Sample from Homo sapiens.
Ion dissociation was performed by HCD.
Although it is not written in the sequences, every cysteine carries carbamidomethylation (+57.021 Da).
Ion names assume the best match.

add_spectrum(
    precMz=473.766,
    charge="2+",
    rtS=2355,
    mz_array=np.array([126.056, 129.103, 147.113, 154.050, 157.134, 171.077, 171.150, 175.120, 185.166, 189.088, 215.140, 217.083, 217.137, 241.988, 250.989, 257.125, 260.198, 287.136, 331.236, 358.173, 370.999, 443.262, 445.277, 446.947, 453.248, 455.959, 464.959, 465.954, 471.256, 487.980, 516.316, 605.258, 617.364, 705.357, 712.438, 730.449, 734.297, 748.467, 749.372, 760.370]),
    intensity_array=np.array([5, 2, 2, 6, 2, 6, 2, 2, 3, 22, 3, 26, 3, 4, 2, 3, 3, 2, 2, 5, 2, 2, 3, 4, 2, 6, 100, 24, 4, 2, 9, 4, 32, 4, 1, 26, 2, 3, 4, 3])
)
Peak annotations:
y1-H2O 129.103
y1 147.113
a2 189.088
b2 217.083
int ANA 257.125
y2 260.198
int TAN 287.136
y3 331.236
int TANA 358.173
y4 445.277
y5 516.316
y6 617.364
y7-H2O 712.438
y7 730.449
Match: SEITANALK
Match confidence: very high
Modifications: none | Molecular formula: C40H71N11O15 | Monoisotopic mass: 945.5131 Da | Bonds covered: 7 of 8 | Neutral mass: 945.517 Da | Residues the ladder does not order: S1-E2